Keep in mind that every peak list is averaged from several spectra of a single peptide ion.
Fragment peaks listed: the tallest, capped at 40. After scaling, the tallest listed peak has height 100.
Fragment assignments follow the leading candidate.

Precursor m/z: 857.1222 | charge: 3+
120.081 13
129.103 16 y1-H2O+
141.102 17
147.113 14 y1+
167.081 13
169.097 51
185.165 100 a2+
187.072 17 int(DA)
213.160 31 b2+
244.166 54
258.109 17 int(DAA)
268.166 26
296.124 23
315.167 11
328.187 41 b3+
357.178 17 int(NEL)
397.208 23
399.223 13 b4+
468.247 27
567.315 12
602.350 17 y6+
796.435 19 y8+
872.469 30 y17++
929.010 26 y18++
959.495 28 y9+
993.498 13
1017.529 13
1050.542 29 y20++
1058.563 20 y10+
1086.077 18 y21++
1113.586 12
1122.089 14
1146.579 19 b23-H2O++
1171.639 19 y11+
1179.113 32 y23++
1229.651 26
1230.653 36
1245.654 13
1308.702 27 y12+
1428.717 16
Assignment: VIDAANELGAAHVHLVYGHGGDLLK
Certainty: almost certain, 99%
Other possibilities: nothing close
Formula: C115H181N33O34 | Protein match: Bifunctional protein GlmU (glmU, P0ACC7) | Protein positions: 39-63 | Order not fixed by the main ion series: V1-I2, N6-E7, G9-V13, G18-H19, G20-L24

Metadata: Origin (species): Escherichia coli. Fragmentation: HCD.